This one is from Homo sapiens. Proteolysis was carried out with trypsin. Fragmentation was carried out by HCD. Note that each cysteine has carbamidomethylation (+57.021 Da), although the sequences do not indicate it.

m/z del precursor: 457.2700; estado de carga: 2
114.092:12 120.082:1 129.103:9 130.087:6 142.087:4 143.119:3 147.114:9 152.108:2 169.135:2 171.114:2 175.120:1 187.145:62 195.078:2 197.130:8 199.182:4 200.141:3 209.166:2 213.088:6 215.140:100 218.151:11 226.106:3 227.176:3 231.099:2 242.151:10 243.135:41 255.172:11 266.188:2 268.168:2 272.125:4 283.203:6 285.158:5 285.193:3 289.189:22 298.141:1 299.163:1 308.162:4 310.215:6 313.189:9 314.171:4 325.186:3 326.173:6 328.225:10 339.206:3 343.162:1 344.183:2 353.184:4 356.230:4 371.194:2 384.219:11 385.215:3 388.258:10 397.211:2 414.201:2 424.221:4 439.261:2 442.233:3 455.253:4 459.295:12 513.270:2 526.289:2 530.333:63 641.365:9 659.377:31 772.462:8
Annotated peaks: 147.11 is y1 +K | 218.15 is y2 +A | 289.19 is y3 +A | 388.26 is y4 +V | 459.30 is y5 +A | 530.33 is y6 +A | 659.38 is y7 +E | 772.46 is y8 +L | 142.09 is b1 +(+42.01)-V | 255.17 is b2 +L | 384.22 is b3 +E | 455.25 is b4 +A | 526.29 is b5 +A | 129.10 is y1-18 | 130.09 is y1-17 | 200.14 is y2-18 | 641.37 is y7-18 | 114.09 is a1 | 227.18 is a2 | 242.15 is int. AAV | 272.13 is int. EAA | 313.19 is int. AAVA | 314.17 is int. LEA | 371.19 is int. EAAV
Suggested sequence: (+42.01)-VLEAAVAAK
Confidence: 90%
Modifications: acetylation on the N-terminus | Share of listed intensity explained: 46% | Cleavages seen: 8 of 8 | Species: Homo sapiens | Precursor neutral mass: 912.525 Da | Order taken from the database: none